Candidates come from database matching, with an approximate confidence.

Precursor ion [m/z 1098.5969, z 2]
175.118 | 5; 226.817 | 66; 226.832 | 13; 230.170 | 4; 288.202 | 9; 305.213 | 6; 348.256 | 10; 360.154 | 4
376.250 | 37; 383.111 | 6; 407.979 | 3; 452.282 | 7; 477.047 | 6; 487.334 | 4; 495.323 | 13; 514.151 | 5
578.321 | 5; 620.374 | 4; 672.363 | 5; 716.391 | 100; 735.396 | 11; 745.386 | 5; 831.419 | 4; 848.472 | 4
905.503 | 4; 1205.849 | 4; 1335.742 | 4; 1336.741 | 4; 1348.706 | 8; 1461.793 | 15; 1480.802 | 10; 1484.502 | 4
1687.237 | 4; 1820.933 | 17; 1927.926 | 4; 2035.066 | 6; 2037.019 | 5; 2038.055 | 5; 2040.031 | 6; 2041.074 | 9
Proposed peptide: [+304.2071]-APFDLGFTVIDPTTELR
Assignment confidence: 99%
Other contenders: none
Modifications: a TMTpro tag on the N-terminus
Monoisotopic mass: 2195.1799 Da
Precursor mass error: -0.3 ppm
Share of listed intensity explained: 56%
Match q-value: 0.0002
Protein's organism: Bdellovibrio bacteriovorus
Order not shown by the fragments: P2-F3, F7-I10, P12-E15
Explained peaks:
175.118 | 5 = y1; 226.817 | 66 = ?; 226.832 | 13 = ?; 230.170 | 4 = ?; 288.202 | 9 = y2; 305.213 | 6 = intact tag; 348.256 | 10 = a1; 360.154 | 4 = internal-PFD
376.250 | 37 = b1; 383.111 | 6 = ?; 407.979 | 3 = ?; 452.282 | 7 = ?; 477.047 | 6 = ?; 487.334 | 4 = ?; 495.323 | 13 = ?; 514.151 | 5 = ?
578.321 | 5 = ?; 620.374 | 4 = b3; 672.363 | 5 = ?; 716.391 | 100 = y6; 735.396 | 11 = b4; 745.386 | 5 = ?; 831.419 | 4 = y7; 848.472 | 4 = b5
905.503 | 4 = b6; 1205.849 | 4 = ?; 1335.742 | 4 = ?; 1336.741 | 4 = ?; 1348.706 | 8 = y12; 1461.793 | 15 = y13; 1480.802 | 10 = b11; 1484.502 | 4 = ?
1687.237 | 4 = ?; 1820.933 | 17 = y16; 1927.926 | 4 = ?; 2035.066 | 6 = ?; 2037.019 | 5 = ?; 2038.055 | 5 = ?; 2040.031 | 6 = ?; 2041.074 | 9 = ?

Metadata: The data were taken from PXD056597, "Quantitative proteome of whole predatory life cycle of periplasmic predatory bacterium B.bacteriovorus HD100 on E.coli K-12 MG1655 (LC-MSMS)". Sample organism: Bdellovibrio bacteriovorus HD100. Conditions of this sample: strain: HD100 and K-12 MG1655; material: cell pellet; genotype: wild type; medium: Ca/HEPES buffer. Digestion enzyme: trypsin. Spectra from Orbitrap Fusion Lumos.